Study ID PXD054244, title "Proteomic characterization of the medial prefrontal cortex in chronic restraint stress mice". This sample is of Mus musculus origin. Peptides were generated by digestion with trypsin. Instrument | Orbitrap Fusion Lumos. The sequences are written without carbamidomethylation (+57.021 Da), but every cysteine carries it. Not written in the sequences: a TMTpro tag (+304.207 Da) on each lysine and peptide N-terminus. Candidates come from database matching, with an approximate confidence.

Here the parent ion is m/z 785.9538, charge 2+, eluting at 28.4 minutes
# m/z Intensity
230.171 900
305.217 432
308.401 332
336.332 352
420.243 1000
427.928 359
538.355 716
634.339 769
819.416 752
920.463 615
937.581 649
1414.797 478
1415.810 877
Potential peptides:
* DVDGQTLSK [0.99]
Precursor error: +4.5 ppm
Share of listed intensity explained: 60%
Neutral mass: 1569.893 Da
Identified fragments:
intact tag	305.217
b1	420.243
y2	538.355
b3	634.339
b5	819.416
b6	920.463
y6	937.581